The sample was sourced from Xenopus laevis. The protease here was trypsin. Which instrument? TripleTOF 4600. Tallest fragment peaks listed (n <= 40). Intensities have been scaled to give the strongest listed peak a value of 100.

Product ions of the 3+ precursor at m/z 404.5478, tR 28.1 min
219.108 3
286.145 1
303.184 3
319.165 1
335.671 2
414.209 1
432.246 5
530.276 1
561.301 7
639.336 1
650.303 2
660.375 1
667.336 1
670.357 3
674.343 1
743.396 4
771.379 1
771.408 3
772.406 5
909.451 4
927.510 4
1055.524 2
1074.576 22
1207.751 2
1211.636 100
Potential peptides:
* HFRPELEQR [very high, 99%]
Mods: none
Matched intensity: 79%
Bonds covered: 6 of 8
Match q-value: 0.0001
Protein: NADH dehydrogenase [ubiquinone] flavoprotein 1, mitochondrial (ndufv1.L, Q8AVD7)
Organism: Xenopus laevis
Order taken from the database: L6-E7, Q8-R9
Assigned peaks: 303.184 -> y2, 674.343 -> y5, 771.408 -> y6, 927.510 -> y7, 1074.576 -> y8, 667.336 -> b5, 909.451 -> b7, 414.209 -> y3-H2O, 650.303 -> b5-NH3, 1211.636 -> precursor, 530.276 -> internal FRPE